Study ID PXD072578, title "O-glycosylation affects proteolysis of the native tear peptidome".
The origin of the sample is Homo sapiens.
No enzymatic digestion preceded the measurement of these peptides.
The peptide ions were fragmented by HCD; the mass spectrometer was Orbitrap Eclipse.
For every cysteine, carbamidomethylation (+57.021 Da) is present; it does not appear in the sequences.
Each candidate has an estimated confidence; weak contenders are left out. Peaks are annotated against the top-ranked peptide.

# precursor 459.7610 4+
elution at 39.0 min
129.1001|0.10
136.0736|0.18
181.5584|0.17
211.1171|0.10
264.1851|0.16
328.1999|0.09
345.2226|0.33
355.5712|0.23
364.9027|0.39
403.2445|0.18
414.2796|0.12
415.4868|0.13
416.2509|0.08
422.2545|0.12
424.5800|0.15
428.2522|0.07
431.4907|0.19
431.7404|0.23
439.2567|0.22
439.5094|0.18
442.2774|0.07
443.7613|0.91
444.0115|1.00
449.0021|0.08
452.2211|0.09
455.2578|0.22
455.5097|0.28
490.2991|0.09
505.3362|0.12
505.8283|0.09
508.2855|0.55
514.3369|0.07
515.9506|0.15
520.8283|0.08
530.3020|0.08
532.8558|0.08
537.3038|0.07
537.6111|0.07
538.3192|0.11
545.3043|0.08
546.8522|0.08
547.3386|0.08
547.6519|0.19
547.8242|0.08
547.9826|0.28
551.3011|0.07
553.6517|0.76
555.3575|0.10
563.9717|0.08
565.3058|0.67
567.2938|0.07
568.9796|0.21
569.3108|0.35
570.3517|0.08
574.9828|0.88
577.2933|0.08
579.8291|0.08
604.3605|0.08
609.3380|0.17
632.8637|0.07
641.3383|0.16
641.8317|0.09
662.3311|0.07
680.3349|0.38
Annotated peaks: 345.2226: y3 +RGI, 508.2855: y4 +Y, 565.3058: y5 +G, 680.3349: y6 +D, 577.2933: y10^2, 641.3383: y11^2 +K, 551.3011: y14^3 +RTL, 574.9828: y15^3 +A, 431.4907: y15^4, 442.2774: b4, 555.3575: b5 +L, 505.3362: b9^2, 424.5800: b11^3 +M[Oxidation]D, 568.9796: b15^3, 328.1999: y3-NH3, 662.3311: y6-H2O, 609.3380: y11-CH4SO^2, 414.2796: a4, 443.7613: p-CH4SO^4, 455.2578: p-H2O^4, 455.5097: p-NH3^4, 136.0736: immonium Y, 431.7404: y15^4+i, 444.0115: p-CH4SO^4+i, 569.3108: b15^3+i
Likeliest peptide: LARTLKRLGM[Oxidation]DGYRGI
Confidence in the match: confident
Runners-up: none in contention
Mods: oxidation on M10 | Theoretical neutral mass: 1835.0200 Da | Error: -2.8 ppm | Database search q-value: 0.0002 | Organism: Homo sapiens | Order taken from the database: R3-T4, R7-G9, R14-G15